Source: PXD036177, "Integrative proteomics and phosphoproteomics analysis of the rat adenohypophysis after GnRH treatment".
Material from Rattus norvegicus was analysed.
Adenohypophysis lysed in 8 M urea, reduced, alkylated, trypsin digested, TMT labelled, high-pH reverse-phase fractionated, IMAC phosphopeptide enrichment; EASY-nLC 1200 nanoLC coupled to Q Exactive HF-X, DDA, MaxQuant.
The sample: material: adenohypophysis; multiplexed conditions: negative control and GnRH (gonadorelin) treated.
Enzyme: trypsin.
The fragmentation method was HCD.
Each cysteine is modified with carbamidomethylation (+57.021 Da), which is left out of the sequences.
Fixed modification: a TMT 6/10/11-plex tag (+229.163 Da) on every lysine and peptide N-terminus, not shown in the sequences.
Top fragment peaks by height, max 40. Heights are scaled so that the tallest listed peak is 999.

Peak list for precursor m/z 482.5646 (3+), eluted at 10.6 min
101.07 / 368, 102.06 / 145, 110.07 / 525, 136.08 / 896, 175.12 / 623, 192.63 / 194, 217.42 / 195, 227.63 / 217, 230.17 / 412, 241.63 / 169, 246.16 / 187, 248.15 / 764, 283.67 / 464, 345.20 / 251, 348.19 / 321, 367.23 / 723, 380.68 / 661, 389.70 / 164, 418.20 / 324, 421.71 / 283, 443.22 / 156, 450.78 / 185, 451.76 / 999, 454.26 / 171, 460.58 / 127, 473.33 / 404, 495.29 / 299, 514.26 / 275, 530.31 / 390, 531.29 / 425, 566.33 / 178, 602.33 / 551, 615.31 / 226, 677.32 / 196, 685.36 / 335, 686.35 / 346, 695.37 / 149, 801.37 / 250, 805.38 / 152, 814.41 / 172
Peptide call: DHYDATAMHR [confident]
PTMs: only the fixed ones
Calculated monoisotopic mass: 1444.6720 Da
Precursor mass error: -0.0 ppm
Matched intensity: 36%
Bond coverage: 8 of 9
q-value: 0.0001
Protein match: 26S proteasome non-ATPase regulatory subunit 10 (Psmd10, A0A8I5ZXW8)
Neutral mass: 1444.672 Da
Residues the ladder does not order: M8-H9
Interpreted peaks: 175.12 is y(1), 443.22 is y(3), 514.26 is y(4), 615.31 is y(5), 686.35 is y(6), 801.37 is y(7), 345.20 is b(1), 241.63 is b(2)(2+), 380.68 is b(4)(2+), 454.26 is a(2), 110.07 is imm. H, 136.08 is imm. Y, 230.17 is cleaved tag
Looks chimeric with: HQAEM(+15.99)ALNER (3+, m/z 481.91): 418.20 is y(3), 495.29 is b(2), 531.29 is y(4), 566.33 is b(3), 602.33 is y(5), 695.37 is b(4)